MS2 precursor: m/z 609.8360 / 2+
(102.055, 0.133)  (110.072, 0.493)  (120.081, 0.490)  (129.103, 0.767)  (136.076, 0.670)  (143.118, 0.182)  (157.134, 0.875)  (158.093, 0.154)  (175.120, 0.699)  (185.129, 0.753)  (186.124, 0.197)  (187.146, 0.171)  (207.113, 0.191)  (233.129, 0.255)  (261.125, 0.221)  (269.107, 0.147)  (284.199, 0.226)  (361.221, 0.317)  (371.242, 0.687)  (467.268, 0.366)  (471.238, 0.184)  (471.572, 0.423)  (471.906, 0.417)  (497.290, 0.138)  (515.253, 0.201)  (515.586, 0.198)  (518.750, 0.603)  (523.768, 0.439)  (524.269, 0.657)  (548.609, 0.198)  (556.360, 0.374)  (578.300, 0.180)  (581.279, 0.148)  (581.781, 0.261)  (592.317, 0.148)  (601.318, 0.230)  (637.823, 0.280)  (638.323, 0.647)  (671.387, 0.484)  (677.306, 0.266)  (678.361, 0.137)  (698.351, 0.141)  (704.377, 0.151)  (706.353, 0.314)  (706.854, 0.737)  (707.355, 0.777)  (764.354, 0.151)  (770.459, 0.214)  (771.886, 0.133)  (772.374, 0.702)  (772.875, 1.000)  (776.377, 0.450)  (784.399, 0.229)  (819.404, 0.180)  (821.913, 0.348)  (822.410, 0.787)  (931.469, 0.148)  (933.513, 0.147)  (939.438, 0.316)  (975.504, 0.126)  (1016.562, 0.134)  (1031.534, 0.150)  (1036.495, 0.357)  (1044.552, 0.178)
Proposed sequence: GLDRVNEFLR (0.99)
Chemical formula: C53H87N17O16
Calculated mass: 1217.6517 Da
Precursor mass error: +4.7 ppm
Intensity explained: 17%
Bonds covered: 5 of 9
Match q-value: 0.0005
Taxon: Methanococcus maripaludis
Neutral mass: 1217.657 Da
Residues whose order the peaks leave open: G1-D3, R4-V5, N6-E7
Fragment annotation: Imm-E at 102.055, Imm-F at 120.081, a2 at 143.118, y1-NH3 at 158.093, y1 at 175.120, y7++ at 467.268, precursor-NH3++ at 601.318, b6-NH3 at 638.323, y5 at 678.361, b7 at 784.399, b8 at 931.469, a9 at 1016.562, y8-NH3 at 1031.534, b9 at 1044.552

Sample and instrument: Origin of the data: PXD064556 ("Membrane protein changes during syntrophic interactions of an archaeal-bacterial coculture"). The study covers Nitratidesulfovibrio vulgaris str. Hildenborough and Methanococcus maripaludis S2. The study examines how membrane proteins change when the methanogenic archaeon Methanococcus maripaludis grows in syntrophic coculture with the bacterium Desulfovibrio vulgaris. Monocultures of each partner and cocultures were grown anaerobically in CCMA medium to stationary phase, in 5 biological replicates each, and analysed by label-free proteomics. Recorded for this sample: material: whole cells; medium: CCMA medium, anaerobic, 37 °C; time: stationary phase. Proteolysis: trypsin. Run on Orbitrap Exploris 480, fragmented with HCD.